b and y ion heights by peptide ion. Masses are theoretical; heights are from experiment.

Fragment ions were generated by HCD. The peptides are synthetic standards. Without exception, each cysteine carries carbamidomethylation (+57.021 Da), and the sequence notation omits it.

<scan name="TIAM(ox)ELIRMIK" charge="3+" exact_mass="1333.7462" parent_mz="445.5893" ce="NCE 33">
<mz>147.113 215.139 260.197 525.296 560.815 660.423 773.507 902.549</mz>
<i>1.00 0.18 0.51 0.20 0.38 0.36 0.37 0.67</i>
<label>"y1" "b2" "y2" "y8++" "y9++" "y5" "y6" "y7"</label>
</scan>

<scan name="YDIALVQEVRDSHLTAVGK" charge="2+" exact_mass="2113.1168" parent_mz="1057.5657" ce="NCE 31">
<mz>204.134 279.098 303.203 374.240 392.182 463.219 475.287 576.303 763.884 769.918 812.462 820.426 870.949 906.468 918.521 956.002 984.513 1302.669 1538.828</mz>
<i>0.24 0.21 0.30 0.34 0.21 0.34 0.42 0.23 0.40 0.08 0.07 0.32 0.57 1.00 0.40 0.53 0.10 0.11 0.09</i>
<label>"y2" "b2" "y3" "y4" "b3" "b4" "y5" "b5" "b13++" "y14++" "y8" "b14++" "b15++" "b16++" "y17++" "b17++" "b18++" "b11" "y14"</label>
</scan>

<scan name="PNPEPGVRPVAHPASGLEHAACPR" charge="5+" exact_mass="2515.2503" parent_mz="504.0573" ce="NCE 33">
<mz>175.119 212.103 272.172 356.171 417.891 420.693 422.540 432.202 438.198 472.751 477.235 502.932 503.239 505.745 549.261 557.279 557.804 574.277 584.780 609.313 626.333 633.306 661.343 693.694 710.378 711.336 736.708 737.354 840.378 903.468 1097.516 1168.553 1265.606</mz>
<i>0.22 0.70 0.10 0.28 0.03 0.04 0.48 0.09 0.04 0.03 0.06 0.03 0.41 0.10 0.35 0.06 0.04 0.47 0.23 0.03 0.09 0.61 0.09 1.00 0.04 0.19 0.09 0.10 0.08 0.07 0.07 0.03 0.04</i>
<label>"y1" "b2" "y2" "y6++" "b12+++" "y7++" "y12+++" "y3" "b4" "b9++" "y8++" "b15+++" "y4" "y9++" "y10++" "y16+++" "b11++" "y5" "y11++" "y17+++" "b12++" "y12++" "y19+++" "y20+++" "b14++" "y6" "y21+++" "y14++" "y7" "b18++" "y10" "y11" "y12"</label>
</scan>

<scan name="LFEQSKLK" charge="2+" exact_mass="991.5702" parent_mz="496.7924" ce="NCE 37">
<mz>147.113 260.197 261.160 302.195 366.716 388.292 390.202 440.250 475.324 518.261 603.382 605.293 732.425 846.472 879.493</mz>
<i>0.24 0.28 0.39 0.01 0.02 0.23 0.05 0.28 0.47 0.02 0.39 0.01 1.00 0.01 0.51</i>
<label>"y1" "y2" "b2" "y5++" "y6++" "y3" "b3" "y7++" "y4" "b4" "y5" "b5" "y6" "b7" "y7"</label>
</scan>

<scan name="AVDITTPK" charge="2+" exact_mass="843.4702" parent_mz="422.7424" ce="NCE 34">
<mz>147.113 171.113 244.166 286.140 345.213 446.261 559.345 601.319 674.372 773.440</mz>
<i>0.12 0.29 1.00 0.10 0.16 0.13 0.12 0.06 0.60 0.03</i>
<label>"y1" "b2" "y2" "b3" "y3" "y4" "y5" "b6" "y6" "y7"</label>
</scan>

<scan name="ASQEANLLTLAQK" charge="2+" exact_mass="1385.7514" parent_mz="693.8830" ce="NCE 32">
<mz>147.113 159.076 275.171 287.135 346.208 416.178 459.293 487.215 560.340 601.258 614.848 673.424 714.342 786.508 827.426 900.551 928.473 971.588 1100.631 1228.690</mz>
<i>0.25 0.16 0.31 0.16 0.71 0.32 0.49 0.09 1.00 0.05 0.03 0.90 0.12 0.43 0.03 0.70 0.02 0.87 0.64 0.05</i>
<label>"y1" "b2" "y2" "b3" "y3" "b4" "y4" "b5" "y5" "b6" "y11++" "y6" "b7" "y7" "b8" "y8" "b9" "y9" "y10" "y11"</label>
</scan>

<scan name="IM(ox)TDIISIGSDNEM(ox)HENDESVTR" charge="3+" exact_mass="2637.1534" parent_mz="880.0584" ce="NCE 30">
<mz>175.119 261.127 276.167 362.174 375.235 462.267 477.201 543.744 590.285 591.310 617.262 681.783 703.370 706.337 738.805 790.401 796.318 820.380 839.834 868.345 924.887 949.422 968.403 1024.945 1081.487 1086.481 1139.000 1182.004 1189.524 1233.516 1263.042 1362.559 1476.602 1591.629 1678.661 1735.682 1848.766 1935.798</mz>
<i>0.14 0.85 0.11 0.15 0.06 0.18 0.79 0.07 0.33 0.36 0.05 0.02 0.05 0.10 0.19 0.02 0.07 0.23 0.17 0.83 0.38 0.25 1.00 0.58 0.15 0.30 0.10 0.02 0.38 0.09 0.03 0.02 0.04 0.02 0.02 0.11 0.02 0.03</i>
<label>"y1" "b2" "y2" "b3" "y3" "y4" "b4" "y9++" "b5" "y5" "y10++" "y11++" "b6" "y6" "y12++" "b7" "y13++" "y7" "y14++" "y15++" "y16++" "y8" "y17++" "y18++" "y19++" "y9" "y20++" "b21++" "y21++" "y10" "y22++" "y11" "y12" "y13" "y14" "y15" "y16" "y17"</label>
</scan>

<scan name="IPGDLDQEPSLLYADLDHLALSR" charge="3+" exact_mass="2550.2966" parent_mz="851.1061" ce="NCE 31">
<mz>175.119 211.144 262.151 268.166 348.711 375.235 383.193 406.225 446.272 462.767 496.277 520.280 555.799 559.356 611.304 637.330 693.872 696.415 739.362 750.414 811.442 842.457 868.405 906.978 924.526 971.007 996.981 1028.521 1039.553 1052.490 1085.063 1110.590 1142.576 1165.573 1171.087 1219.614 1273.654 1278.658 1386.738 1499.822 1586.854 1683.906</mz>
<i>0.10 0.11 0.16 0.02 0.26 0.19 0.35 0.11 0.45 0.17 0.07 0.20 0.22 0.35 0.16 0.46 0.25 0.75 0.08 0.10 0.59 0.96 0.52 0.12 0.44 0.07 0.06 0.16 0.72 0.48 0.07 1.00 0.06 0.54 0.15 0.07 0.89 0.22 0.32 0.05 0.06 0.21</i>
<label>"y1" "b2" "y2" "b3" "y6++" "y3" "b4" "y7++" "y4" "y8++" "b5" "y9++" "y10++" "y5" "b6" "y11++" "y12++" "y6" "b7" "y13++" "y7" "y15++" "b8" "y16++" "y8" "y17++" "b18++" "y18++" "y9" "b10" "y19++" "y10" "y20++" "b11" "y21++" "y22++" "y11" "b12" "y12" "y13" "y14" "y15"</label>
</scan>

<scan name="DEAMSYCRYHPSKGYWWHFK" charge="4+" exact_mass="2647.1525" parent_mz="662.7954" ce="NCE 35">
<mz>147.113 245.077 294.181 316.114 431.240 512.245 576.293 617.319 619.809 651.311 668.335 705.665 734.676 778.356 802.035 803.399 966.462 1023.484 1101.510 1151.578 1238.611 1335.663</mz>
<i>0.72 1.00 0.32 0.29 0.20 0.01 0.11 0.09 0.02 0.04 0.20 0.04 0.14 0.12 0.16 0.08 0.03 0.09 0.03 0.04 0.02 0.03</i>
<label>"y1" "b2" "y2" "b3" "y3" "y7++" "y8++" "y4" "y9++" "y14+++" "y10++" "y15+++" "y16+++" "y17+++" "y18+++" "y5" "y6" "y7" "y16++" "y8" "y9" "y10"</label>
</scan>

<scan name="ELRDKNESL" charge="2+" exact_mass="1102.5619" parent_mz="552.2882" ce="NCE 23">
<mz>132.102 219.134 243.134 399.235 443.225 462.219 486.741 487.767 514.262 590.314 642.357 756.400 885.442</mz>
<i>0.03 0.25 0.05 0.07 0.71 0.06 1.00 0.84 0.05 0.06 0.18 0.13 0.18</i>
<label>"y1" "y2" "b2" "b3" "b7++" "y4" "b8++" "y8++" "b4" "y5" "b5" "b6" "b7"</label>
</scan>